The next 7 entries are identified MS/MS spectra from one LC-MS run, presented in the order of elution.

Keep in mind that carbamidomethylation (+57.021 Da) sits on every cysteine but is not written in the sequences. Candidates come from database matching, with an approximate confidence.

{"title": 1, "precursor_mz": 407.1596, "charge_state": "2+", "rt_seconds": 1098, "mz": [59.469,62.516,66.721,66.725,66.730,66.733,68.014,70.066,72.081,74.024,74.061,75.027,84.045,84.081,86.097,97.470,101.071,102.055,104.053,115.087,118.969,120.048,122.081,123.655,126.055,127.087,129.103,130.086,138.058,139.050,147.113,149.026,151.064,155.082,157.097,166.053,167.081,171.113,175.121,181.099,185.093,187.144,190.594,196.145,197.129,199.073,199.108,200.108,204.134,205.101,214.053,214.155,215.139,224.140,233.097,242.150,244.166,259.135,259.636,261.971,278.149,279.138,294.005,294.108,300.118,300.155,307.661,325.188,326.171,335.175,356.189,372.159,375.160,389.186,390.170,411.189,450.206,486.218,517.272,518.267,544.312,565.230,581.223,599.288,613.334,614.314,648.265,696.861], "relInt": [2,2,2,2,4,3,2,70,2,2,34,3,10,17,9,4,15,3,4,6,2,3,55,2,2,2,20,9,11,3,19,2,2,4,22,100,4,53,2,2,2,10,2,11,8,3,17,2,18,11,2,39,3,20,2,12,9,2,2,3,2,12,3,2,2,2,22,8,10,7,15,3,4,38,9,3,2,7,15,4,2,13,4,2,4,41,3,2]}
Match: TM(ox)DDMGK
P(correct): 90%
Modified residues: oxidation on M2
Backbone bonds with an ion: 5 of 6
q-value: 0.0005
Interpreted peaks:
ion	m/z
y(1)	147.113
y(2)	204.134
y(3)	335.175
y(4)	450.206
y(5)	565.230
y(1)-H2O	129.103
y(1)-NH3	130.086
y(6)-CH4SO	648.265
b(2)-CH4SO	185.093
b(3)-CH4SO	300.118
a(1)	74.061
precursor-CH4SO++	375.160
K-NH3 immonium	84.081
M immonium	104.053

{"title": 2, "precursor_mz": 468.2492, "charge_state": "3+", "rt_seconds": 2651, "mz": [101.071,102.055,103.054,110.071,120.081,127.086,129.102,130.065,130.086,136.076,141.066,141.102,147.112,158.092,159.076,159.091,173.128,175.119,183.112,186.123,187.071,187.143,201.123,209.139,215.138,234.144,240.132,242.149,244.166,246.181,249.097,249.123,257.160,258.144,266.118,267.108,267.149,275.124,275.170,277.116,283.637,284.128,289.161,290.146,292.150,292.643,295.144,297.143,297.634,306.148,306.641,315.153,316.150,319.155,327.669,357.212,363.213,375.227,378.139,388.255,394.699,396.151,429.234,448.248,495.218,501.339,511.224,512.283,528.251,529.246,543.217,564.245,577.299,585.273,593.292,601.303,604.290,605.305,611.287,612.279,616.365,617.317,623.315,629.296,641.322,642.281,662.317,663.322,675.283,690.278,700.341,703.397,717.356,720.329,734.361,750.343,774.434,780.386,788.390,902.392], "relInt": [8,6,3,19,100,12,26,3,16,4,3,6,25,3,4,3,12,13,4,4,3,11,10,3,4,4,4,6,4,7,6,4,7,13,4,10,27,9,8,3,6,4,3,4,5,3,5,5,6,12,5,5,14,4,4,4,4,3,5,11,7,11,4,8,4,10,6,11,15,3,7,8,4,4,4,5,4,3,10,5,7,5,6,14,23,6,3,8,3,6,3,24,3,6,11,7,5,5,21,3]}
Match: QRENTASDILQK
P(correct): 99%
Modified residues: none
Backbone bonds with an ion: 8 of 11
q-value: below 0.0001
Interpreted peaks:
ion	m/z
y(1)	147.112
y(2)	275.170
y(3)	388.255
y(4)	501.339
y(5)	616.365
y(6)	703.397
y(7)	774.434
b(4)	528.251
b(5)	629.296
b(5)++	315.153
b(6)	700.341
b(8)	902.392
y(1)-H2O	129.102
y(1)-NH3	130.086
y(2)-H2O	257.160
y(2)-NH3	258.144
y(8)-H2O++	429.234
b(4)-NH3	511.224
b(5)-H2O	611.287
b(5)-H2O++	306.148
b(5)-NH3++	306.641
a(1)	101.071
a(5)	601.303
internal SDI	316.150
E immonium	102.055

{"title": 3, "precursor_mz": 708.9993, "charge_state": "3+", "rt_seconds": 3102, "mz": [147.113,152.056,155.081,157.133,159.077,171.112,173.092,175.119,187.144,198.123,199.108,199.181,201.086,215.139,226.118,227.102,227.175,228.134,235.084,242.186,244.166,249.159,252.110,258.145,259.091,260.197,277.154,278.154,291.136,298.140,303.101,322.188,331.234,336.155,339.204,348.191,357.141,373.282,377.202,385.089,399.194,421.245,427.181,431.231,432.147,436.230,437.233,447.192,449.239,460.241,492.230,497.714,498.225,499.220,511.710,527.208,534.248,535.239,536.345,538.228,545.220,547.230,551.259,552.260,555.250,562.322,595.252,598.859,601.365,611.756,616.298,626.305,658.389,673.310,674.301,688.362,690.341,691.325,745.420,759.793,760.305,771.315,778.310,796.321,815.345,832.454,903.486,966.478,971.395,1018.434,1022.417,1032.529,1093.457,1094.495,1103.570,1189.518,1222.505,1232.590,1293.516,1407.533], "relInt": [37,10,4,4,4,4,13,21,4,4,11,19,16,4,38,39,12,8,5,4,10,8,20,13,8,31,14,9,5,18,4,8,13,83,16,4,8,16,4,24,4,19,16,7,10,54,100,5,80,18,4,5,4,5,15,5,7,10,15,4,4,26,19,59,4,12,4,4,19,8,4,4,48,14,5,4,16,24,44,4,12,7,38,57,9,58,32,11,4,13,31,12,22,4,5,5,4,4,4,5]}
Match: NHPGSDTSPEAEASSGGGGVALK
P(correct): 99%
Modified residues: none
Backbone bonds with an ion: 14 of 22
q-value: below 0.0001
Interpreted peaks:
ion	m/z
y(1)	147.113
y(2)	260.197
y(3)	331.234
y(5)++	244.166
y(7)	601.365
y(8)	658.389
y(9)	745.420
y(10)	832.454
y(11)	903.486
y(12)	1032.529
y(13)	1103.570
b(2)	252.110
b(8)	796.321
b(9)++	447.192
b(10)	1022.417
b(10)++	511.710
b(11)	1093.457
b(11)++	547.230
b(12)	1222.505
b(12)++	611.756
y(2)-H2O	242.186
b(2)-NH3	235.084
b(8)-H2O	778.310
b(11)-H2O++	538.228
internal GVA	228.134
internal PEA	298.140
internal PGSD	357.141
internal PEAE	427.181
internal PGSDTS	545.220

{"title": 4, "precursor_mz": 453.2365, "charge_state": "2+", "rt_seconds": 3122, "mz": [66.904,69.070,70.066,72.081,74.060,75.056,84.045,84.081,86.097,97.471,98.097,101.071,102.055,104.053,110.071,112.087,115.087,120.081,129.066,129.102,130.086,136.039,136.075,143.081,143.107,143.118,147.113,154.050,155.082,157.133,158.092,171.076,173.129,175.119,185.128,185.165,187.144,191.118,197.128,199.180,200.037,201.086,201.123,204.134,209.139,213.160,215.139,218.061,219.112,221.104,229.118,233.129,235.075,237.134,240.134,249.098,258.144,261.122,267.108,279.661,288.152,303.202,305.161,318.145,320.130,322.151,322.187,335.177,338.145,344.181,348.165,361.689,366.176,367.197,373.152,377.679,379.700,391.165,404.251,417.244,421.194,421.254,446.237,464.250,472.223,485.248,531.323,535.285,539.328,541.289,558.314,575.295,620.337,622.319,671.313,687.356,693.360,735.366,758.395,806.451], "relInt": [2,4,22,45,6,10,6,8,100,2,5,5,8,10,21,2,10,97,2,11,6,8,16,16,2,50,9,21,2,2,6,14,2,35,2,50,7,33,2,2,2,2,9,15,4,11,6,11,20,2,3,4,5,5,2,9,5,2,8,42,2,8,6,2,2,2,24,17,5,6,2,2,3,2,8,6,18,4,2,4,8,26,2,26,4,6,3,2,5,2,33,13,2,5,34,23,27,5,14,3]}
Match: FAEHVFR
P(correct): 99%
Modified residues: none
Backbone bonds with an ion: 6 of 6
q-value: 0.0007
Interpreted peaks:
ion	m/z
y(1)	175.119
y(2)	322.187
y(3)	421.254
y(4)	558.314
y(4)++	279.661
y(5)	687.356
y(5)++	344.181
y(6)	758.395
y(6)++	379.700
b(2)	219.112
b(6)++	366.176
y(1)-NH3	158.092
y(2)-NH3	305.161
y(4)-NH3	541.289
y(5)-H2O++	335.177
a(2)	191.118
internal AEH	338.145
V immonium	72.081
E-H2O immonium	84.045
E immonium	102.055
H immonium	110.071
R-NH3 immonium	112.087
F immonium	120.081

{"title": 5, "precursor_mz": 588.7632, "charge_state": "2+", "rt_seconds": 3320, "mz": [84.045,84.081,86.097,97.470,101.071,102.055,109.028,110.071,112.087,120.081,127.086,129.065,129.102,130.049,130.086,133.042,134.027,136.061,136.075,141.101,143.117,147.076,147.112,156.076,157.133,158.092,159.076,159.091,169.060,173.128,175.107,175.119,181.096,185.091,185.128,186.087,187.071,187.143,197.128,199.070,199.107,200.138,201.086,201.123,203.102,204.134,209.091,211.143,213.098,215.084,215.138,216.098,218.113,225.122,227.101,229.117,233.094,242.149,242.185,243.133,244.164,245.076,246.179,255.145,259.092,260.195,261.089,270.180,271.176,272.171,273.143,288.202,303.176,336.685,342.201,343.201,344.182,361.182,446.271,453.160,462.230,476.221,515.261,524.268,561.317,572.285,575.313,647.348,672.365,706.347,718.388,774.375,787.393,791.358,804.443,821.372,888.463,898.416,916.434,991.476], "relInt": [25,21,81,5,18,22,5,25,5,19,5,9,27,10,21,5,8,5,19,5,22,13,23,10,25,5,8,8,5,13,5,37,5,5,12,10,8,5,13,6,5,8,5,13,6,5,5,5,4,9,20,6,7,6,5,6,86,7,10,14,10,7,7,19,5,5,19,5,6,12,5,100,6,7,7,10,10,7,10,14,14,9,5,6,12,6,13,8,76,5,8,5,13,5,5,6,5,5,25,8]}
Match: EPEDMITGER
P(correct): 99%
Modified residues: none
Backbone bonds with an ion: 7 of 9
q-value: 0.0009
Interpreted peaks:
ion	m/z
y(1)	175.119
y(3)	361.182
y(4)	462.230
y(5)	575.313
y(6)	706.347
y(7)	821.372
b(2)	227.101
y(1)-NH3	158.092
b(2)-H2O	209.091
b(4)-H2O	453.160
a(1)	102.055
a(2)	199.107
E-H2O immonium	84.045
L/I immonium	86.097
R-NH3 immonium	112.087

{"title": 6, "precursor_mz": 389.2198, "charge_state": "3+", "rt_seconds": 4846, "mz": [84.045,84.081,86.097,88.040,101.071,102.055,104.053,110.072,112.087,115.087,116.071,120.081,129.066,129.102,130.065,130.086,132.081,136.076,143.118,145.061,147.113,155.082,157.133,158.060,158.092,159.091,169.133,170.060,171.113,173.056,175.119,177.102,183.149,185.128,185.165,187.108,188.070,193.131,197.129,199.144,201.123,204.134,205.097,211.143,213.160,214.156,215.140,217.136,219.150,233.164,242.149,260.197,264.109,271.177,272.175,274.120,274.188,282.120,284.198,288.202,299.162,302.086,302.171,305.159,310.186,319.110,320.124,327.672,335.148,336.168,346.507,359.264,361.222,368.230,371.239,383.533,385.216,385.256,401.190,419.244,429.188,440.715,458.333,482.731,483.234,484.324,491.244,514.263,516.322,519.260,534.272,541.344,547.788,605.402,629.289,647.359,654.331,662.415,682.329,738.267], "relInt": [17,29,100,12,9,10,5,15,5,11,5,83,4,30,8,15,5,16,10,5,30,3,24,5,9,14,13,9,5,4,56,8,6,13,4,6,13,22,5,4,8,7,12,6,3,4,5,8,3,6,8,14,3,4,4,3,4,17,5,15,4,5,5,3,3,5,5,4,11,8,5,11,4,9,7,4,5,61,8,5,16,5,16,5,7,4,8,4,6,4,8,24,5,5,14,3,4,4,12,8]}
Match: GSHFPVGVPLR
P(correct): 99%
Modified residues: none
Backbone bonds with an ion: 8 of 10
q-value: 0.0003
Interpreted peaks:
ion	m/z
y(1)	175.119
y(2)	288.202
y(3)	385.256
y(3)++	193.131
y(4)	484.324
y(5)	541.344
y(5)++	271.177
b(2)	145.061
b(3)	282.120
b(4)	429.188
b(7)	682.329
y(1)-NH3	158.092
y(3)-NH3	368.230
b(3)-H2O	264.109
a(4)	401.190
a(7)	654.331
internal PV-CO	169.133
internal PL-CO	183.149
internal PV	197.129
internal PL	211.143
L/I immonium	86.097
H immonium	110.072
R-NH3 immonium	112.087
F immonium	120.081

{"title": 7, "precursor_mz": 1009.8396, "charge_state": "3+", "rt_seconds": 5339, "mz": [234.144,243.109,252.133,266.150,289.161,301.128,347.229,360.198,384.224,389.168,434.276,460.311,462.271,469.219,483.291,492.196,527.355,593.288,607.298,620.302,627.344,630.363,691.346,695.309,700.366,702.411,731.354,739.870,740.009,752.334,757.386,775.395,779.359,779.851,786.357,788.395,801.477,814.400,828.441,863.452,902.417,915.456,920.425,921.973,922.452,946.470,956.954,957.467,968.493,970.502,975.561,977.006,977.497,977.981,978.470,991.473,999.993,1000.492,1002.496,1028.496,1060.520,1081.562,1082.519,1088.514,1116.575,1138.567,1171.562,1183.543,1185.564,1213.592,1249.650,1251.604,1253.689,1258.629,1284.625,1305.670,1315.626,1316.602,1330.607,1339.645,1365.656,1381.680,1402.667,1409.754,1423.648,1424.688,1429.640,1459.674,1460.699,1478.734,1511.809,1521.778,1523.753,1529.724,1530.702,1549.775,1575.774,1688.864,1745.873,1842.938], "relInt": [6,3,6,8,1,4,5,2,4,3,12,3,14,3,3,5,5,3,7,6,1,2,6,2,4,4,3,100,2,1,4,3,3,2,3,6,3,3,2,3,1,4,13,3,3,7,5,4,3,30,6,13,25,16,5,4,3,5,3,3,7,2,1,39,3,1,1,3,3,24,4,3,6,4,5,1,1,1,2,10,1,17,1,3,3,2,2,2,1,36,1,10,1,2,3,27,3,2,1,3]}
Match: HYPAPEGPAPAPPGPLPPAPNSGTGPSGVAGGR
P(correct): 99%
Modified residues: none
Backbone bonds with an ion: 19 of 32
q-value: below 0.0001
Interpreted peaks:
ion	m/z
y(3)	289.161
y(4)	360.198
y(8)	700.366
y(9)	757.386
y(11)	915.456
y(12)	1002.496
y(14)	1213.592
y(14)++	607.298
y(15)	1284.625
y(16)	1381.680
y(16)++	691.346
y(17)	1478.734
y(17)++	739.870
y(19)	1688.864
y(20)	1745.873
y(21)	1842.938
y(21)++	921.973
y(22)++	970.502
b(2)	301.128
b(4)	469.219
b(6)	695.309
b(7)	752.334
b(9)	920.425
b(11)	1088.514
b(12)	1185.564
b(12)++	593.288
b(14)	1339.645
b(16)	1549.775
b(16)++	775.395
y(17)-NH3++	731.354
y(25)-NH3++	1081.562
b(9)-H2O	902.417
a(11)	1060.520
a(16)	1521.778
internal PPG	252.133
internal PAP	266.150
internal PPGPL	462.271

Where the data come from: Sample from Mus musculus. Recorded for this sample: genotype: wild type. Proteins were digested with trypsin. Acquisition details: instrument Q Exactive Plus, fragmentation HCD.